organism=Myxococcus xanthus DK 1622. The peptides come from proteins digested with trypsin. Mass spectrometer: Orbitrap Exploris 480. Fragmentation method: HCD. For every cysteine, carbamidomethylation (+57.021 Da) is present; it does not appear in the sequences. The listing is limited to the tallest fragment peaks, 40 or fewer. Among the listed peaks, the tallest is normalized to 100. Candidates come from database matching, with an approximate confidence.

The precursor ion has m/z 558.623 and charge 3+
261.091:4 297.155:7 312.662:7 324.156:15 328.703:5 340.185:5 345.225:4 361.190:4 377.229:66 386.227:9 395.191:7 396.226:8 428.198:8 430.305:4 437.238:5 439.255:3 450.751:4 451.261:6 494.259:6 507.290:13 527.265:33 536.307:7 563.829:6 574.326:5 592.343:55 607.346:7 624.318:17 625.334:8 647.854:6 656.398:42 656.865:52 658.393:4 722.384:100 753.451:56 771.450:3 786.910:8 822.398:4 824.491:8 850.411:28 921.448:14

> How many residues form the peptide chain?
Its length is 14 residues.

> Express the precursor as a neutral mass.
Result 1672.847 Da; calc: (m/z − 1.00728) × 3.

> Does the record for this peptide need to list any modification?
No, none.

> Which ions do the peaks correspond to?
y6+ = 771.450; y6++ = 386.227; y7++ = 450.751; y8++ = 507.290; y9++ = 563.829; y10++ = 592.343; y11++ = 656.865; y12++ = 722.384; y13++ = 786.910; y11-H2O++ = 647.854; EM internal = 261.091; LEP internal = 340.185

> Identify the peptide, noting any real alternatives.
TEMEGLLEPIRTER (confident)
Probably mixed in: VPAQMPPEAPPELVAK [z=3] - b4+ = 396.226; y4+ = 430.305; b5+ = 527.265; b6+ = 624.318; y6+ = 656.398; y7+ = 753.451; y8+ = 824.491; b8+ = 850.411; b9+ = 921.448